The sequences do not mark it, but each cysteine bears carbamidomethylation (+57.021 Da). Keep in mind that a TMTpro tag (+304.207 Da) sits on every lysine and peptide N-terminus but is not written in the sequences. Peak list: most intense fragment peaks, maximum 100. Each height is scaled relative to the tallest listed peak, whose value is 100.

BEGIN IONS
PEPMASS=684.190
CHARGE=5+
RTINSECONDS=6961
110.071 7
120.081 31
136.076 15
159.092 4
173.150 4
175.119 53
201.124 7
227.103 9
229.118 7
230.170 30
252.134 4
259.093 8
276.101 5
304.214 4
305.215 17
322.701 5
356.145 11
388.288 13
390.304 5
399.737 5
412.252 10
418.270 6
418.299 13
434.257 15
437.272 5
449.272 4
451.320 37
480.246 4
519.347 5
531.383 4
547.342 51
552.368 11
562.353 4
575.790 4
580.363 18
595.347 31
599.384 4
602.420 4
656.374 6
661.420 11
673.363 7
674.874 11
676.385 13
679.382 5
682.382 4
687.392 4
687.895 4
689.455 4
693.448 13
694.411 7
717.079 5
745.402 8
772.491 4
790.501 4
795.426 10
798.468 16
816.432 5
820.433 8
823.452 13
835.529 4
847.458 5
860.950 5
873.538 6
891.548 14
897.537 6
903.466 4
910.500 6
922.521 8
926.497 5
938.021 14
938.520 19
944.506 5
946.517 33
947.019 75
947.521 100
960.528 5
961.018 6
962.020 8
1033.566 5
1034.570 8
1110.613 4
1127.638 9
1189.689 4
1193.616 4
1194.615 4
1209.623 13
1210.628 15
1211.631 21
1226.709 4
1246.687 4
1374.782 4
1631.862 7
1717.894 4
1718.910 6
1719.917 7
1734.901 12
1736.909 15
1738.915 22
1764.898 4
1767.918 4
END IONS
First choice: ELPPGVEELLNKGQDPLADRGEK (prob. 90%)
Bond coverage: 10 of 22; Protein: Major vault protein (MVP, Q14764); Location: 418-440; Species: Homo sapiens; Measured neutral mass: 3415.914 Da
Marked peaks:
547.342	b2
451.320	y1
595.347	y8²⁺
580.363	y2
305.215	intact tag
798.468	b5
434.257	b1
745.402	y11²⁺
897.537	b6
717.079	y14³⁺
679.382	y13³⁺
519.347	a2
562.353	y2-H2O
480.246	internal PPGVE
1189.689	y8
252.134	internal PPG
Apparently also in the isolation window: IEEFVYEKLDR (3+), giving y1 175.119, b3 676.385, b4 823.452, y4 835.529, b5 922.521, y6 1127.638, y7 1226.709, y10 1631.862

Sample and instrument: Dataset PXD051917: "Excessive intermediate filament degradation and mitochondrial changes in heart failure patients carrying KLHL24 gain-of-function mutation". Taxon: Homo sapiens. Protein cleavage by trypsin. Spectra were recorded on Orbitrap Exploris 480 using HCD fragmentation.